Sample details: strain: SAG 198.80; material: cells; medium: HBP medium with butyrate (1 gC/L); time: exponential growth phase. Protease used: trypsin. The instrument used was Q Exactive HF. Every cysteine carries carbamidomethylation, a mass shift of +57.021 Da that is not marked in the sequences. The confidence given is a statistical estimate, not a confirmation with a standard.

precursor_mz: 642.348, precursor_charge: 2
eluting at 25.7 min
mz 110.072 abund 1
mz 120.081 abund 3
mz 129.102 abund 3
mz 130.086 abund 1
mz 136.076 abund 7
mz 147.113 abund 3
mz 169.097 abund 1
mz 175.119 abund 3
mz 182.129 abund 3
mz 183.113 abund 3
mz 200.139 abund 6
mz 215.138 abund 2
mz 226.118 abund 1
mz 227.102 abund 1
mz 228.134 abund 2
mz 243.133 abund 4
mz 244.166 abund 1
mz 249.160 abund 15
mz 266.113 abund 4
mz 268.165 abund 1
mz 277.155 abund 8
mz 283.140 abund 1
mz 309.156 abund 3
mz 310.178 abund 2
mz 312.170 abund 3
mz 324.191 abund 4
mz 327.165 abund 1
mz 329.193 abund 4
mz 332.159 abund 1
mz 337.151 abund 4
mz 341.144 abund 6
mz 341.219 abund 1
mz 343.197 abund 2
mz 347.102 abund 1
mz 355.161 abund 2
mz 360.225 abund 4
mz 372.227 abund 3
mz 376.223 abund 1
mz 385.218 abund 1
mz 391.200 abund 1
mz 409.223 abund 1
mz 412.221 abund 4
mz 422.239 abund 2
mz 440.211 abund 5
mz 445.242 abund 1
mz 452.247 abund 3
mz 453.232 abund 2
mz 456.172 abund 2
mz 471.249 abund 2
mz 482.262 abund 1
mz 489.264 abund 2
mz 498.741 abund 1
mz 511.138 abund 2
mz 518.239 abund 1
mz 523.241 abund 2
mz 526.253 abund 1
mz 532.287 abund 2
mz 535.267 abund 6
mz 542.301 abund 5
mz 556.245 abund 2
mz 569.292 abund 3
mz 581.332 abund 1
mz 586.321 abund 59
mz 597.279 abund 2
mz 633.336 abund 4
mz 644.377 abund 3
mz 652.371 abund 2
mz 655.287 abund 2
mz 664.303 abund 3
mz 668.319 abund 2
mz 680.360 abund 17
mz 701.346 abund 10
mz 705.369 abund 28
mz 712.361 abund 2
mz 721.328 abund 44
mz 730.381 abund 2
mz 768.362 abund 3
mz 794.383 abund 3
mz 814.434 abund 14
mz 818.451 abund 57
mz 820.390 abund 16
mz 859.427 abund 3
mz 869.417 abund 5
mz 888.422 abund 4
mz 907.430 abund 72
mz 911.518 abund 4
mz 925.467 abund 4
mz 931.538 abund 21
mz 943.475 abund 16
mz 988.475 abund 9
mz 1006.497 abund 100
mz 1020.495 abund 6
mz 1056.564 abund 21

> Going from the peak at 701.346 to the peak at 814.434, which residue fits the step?
Difference 113.088, in line with leucine or isoleucine (L/I) (residue mass 113.084).

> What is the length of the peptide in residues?
It has 11 residues.

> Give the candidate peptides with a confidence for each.
1) QVLELDPENVK (99%)

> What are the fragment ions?
mz,ion
586.321,y5
1056.564,y9
680.360,b6-H2O
943.475,y8
814.434,y7
701.346,y6
1020.495,b9-H2O
200.139,a2
341.144,int(PEN)
925.467,y8-H2O
324.191,b3-NH3
633.336,precursor-H2O(2+)
360.225,y3
569.292,y5-NH3
452.247,b4-H2O
129.102,y1-H2O
147.113,y1
228.134,b2
489.264,y4
471.249,int(LELD)
453.232,b4-NH3
343.197,y3-NH3
456.172,int(DPEN)
341.219,b3
130.086,y1-NH3

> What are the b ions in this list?
b2 and b3.

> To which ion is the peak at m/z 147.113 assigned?
The annotation at m/z 147.113 is y1, which stands for the last residue (K), charge 1+.

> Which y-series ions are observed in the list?
y1, y3, y4, y5, y6, y7, y8 and y9.